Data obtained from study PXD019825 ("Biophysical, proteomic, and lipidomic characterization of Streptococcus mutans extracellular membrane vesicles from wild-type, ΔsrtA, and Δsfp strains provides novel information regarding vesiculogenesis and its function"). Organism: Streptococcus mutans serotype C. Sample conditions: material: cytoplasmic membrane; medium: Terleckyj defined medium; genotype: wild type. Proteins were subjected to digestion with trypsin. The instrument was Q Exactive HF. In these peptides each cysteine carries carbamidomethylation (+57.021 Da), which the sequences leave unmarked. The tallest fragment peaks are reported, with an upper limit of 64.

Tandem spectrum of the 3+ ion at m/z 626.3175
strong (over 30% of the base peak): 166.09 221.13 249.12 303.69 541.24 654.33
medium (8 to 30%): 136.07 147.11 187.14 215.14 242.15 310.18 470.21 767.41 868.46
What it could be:
- TFLEEEFLTLLACYK, secure
Modified residues: only the fixed ones; Explained intensity: 71%; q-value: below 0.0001; Protein's organism: Streptococcus mutans; Observed mass: 1875.931 Da; Order not shown by the fragments: T1-F2, L3-L8
Assignments: 147.11: y1 | 310.18: y2 | 470.21: y3 | 541.24: y4 | 654.33: y5 | 767.41: y6 | 868.46: y7 | 249.12: b2 | 221.13: a2 | 187.14: internal-LT-28 | 215.14: internal-LT | 136.07: immonium Y